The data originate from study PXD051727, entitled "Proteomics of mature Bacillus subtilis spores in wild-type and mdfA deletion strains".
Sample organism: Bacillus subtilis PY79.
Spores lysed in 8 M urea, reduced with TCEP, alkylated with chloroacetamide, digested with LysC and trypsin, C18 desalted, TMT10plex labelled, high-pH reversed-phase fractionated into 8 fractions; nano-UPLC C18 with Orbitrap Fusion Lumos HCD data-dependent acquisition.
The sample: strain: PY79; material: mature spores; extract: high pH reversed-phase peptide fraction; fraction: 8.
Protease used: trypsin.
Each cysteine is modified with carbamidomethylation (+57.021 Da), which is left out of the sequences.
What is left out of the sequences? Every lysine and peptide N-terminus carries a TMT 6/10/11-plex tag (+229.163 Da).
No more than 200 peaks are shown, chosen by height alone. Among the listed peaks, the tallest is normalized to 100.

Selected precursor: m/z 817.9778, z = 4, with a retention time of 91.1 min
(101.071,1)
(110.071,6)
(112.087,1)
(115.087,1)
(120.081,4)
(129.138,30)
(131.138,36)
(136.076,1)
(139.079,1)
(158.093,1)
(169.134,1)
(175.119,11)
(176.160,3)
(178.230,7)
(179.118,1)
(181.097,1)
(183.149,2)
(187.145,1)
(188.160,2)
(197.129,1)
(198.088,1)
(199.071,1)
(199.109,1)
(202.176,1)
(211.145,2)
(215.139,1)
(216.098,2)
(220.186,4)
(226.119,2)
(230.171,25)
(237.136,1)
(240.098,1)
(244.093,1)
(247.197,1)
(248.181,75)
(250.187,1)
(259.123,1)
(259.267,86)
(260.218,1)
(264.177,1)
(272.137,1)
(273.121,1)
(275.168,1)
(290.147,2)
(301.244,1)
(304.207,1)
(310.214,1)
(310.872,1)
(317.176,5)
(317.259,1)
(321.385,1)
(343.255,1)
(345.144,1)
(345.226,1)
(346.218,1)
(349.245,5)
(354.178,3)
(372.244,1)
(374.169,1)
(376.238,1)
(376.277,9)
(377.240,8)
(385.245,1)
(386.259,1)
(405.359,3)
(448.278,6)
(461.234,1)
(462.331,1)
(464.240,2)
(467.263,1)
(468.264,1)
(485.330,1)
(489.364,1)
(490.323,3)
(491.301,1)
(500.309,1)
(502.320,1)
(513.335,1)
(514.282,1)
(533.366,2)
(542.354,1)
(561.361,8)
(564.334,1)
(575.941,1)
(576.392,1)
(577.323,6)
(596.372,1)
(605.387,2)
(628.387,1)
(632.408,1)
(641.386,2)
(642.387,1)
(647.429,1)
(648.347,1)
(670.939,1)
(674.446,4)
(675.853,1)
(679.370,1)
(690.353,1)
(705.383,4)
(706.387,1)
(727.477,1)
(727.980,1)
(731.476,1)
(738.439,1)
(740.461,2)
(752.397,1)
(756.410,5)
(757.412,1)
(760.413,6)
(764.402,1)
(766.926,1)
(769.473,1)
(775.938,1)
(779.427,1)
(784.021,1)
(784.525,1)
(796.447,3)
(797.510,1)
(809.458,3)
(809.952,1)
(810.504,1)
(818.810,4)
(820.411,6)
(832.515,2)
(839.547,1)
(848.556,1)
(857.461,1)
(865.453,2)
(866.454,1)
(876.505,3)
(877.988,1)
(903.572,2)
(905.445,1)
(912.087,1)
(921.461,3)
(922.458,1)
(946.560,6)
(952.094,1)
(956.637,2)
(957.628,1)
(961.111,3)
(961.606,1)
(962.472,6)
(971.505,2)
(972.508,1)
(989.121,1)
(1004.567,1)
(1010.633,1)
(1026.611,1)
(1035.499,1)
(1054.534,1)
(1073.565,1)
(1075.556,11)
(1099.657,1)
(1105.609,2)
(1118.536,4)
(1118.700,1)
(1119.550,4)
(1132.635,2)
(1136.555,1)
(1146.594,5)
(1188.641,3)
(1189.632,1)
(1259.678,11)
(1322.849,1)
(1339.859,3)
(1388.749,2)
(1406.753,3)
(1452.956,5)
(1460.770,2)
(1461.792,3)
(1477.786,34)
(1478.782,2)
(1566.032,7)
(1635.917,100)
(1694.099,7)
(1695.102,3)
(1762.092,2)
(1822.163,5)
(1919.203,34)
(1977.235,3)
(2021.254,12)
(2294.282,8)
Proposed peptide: M(+15.99)SIQDTNTITPQQLINIRPVIASIK
Conf.: 90%
Also possible: n/a
Elemental formula: C138[13C]8H252N36[15N]2O43S | Matched intensity: 26% | Backbone bonds with an ion: 19 of 24 | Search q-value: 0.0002 | Source protein: DNA-directed RNA polymerase subunit beta (rpoB, P37870) | Neutral mass: 3267.882 Da
Assignments:
101.071  Imm-Q
112.087  Imm-R-NH3
129.138  reporter
131.138  reporter
230.171  intact tag
372.244  y5-NH3++
376.277  y1+
464.240  b2+
489.364  y2+
576.392  y3+
577.323  b3+
641.386  b4-CH4SO+
642.387  b4-CH4SO+ iso1
647.429  y4+
705.383  b4+
706.387  b4+ iso1
756.410  b5-CH4SO+
757.412  b5-CH4SO+ iso1
820.411  b5+
857.461  b6-CH4SO+
921.461  b6+
922.458  b6+ iso1
956.637  y7+
971.505  b7-CH4SO+
972.508  b7-CH4SO+ iso1
1010.633  y16++
1035.499  b7+
1118.536  b8-H2O+
1136.555  b8+
1322.849  y10-NH3+
1339.859  y10+
1452.956  y11+
1566.032  y12+
1694.099  y13+
1695.102  y13+ iso1
1822.163  y14+
1919.203  y15+